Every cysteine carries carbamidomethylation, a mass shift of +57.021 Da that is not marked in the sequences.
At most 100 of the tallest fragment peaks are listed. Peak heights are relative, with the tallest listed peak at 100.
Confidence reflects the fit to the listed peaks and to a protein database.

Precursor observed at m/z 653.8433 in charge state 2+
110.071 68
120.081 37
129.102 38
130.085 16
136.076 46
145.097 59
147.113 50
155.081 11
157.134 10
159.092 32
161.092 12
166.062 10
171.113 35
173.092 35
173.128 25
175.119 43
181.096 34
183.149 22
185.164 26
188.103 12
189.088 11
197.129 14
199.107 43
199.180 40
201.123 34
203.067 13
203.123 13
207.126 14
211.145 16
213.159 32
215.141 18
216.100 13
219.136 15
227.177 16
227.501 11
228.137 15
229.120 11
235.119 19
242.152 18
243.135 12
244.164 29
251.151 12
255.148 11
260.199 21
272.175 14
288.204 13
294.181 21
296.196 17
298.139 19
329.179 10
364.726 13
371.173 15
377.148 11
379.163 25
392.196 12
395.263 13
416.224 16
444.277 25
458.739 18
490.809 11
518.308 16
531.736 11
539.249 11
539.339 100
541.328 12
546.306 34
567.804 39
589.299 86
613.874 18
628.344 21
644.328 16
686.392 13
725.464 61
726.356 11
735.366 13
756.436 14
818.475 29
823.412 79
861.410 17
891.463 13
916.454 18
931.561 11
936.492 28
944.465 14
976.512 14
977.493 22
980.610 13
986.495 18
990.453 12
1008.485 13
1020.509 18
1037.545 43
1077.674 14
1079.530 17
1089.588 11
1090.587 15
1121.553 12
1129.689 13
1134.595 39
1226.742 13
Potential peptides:
- TAPTLPHPLCSL 99%
Modifications: only the fixed ones
Chemical formula: C58H95N15O17S
Theoretical neutral mass: 1305.6751 Da
Error: -2.3 ppm
Explained intensity: 28%
Bonds covered: 8 of 11
Protein: Keratin, type II cytoskeletal 80 (KRT80, A0JND2)
Observed mass: 1305.672 Da
Order not fixed by the main ion series: T1-A2, P8-L9, S11-L12
Fragment annotation: {"y2": 219.136, "y3": 379.163, "y5": 589.299, "y6": 726.356, "y7": 823.412, "y8": 936.492, "y9": 1037.545, "y10": 1134.595, "y10++": 567.804, "b2": 173.092, "y2-H2O": 201.123, "b2-H2O": 155.081, "a2": 145.097, "a3": 242.152, "int PLC": 371.173, "int PTLPH": 546.306, "imm. H": 110.071}

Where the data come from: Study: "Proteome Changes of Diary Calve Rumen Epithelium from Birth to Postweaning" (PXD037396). Sample: Bos taurus. Experimental condition: strain: Holstein; material: rumen epithelium. The enzyme used for digestion was trypsin. Fragmentation by HCD; spectra measured on Q Exactive HF.